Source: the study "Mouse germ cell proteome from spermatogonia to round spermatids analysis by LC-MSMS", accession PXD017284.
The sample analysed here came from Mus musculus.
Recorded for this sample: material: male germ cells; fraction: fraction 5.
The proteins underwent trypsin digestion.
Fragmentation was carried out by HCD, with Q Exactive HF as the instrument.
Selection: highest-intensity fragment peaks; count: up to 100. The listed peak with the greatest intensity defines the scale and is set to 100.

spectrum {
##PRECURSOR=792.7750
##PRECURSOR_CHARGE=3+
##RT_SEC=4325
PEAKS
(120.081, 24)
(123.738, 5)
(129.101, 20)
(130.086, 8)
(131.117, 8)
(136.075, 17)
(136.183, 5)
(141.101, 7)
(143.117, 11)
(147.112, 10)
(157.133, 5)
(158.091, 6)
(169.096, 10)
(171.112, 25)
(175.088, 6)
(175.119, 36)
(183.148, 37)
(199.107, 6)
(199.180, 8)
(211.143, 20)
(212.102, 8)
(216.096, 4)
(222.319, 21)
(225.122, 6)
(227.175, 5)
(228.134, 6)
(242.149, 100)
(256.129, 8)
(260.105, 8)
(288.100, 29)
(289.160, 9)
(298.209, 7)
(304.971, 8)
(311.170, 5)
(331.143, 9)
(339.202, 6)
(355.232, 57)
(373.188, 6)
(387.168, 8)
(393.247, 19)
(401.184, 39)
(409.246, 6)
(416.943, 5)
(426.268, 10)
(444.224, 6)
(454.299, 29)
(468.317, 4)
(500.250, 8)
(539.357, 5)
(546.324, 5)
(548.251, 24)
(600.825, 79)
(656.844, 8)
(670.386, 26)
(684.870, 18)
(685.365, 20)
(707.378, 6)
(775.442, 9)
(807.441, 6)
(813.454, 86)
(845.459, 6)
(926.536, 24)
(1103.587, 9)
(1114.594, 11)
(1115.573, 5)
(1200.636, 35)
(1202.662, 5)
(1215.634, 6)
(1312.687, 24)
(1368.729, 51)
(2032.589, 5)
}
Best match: IQLIAMQPIPAPPAQHPVLADR
How sure: fairly confident, 90%
PTMs: none | Elemental formula: C108H178N30O28S | Theoretical neutral mass: 2375.3148 Da | Mass error: -4.9 ppm | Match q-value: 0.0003 | Measured neutral mass: 2375.303 Da
Fragment assignments: {"y1-NH3+": 158.09, "y1+": 175.12, "b2-NH3+": 225.12, "b2+": 242.15, "internal LIA": 298.21, "internal AMQ": 331.14, "internal QPI": 339.20, "b3+": 355.23, "internal QLIA": 426.27, "internal IAMQ": 444.22, "b4+": 468.32, "b5+": 539.36, "y11++": 600.83, "b6+": 670.39, "y13++": 684.87, "y7+": 807.44, "b16-NH3++": 845.46, "y10+": 1103.59, "y11+": 1200.64, "y13+": 1368.73}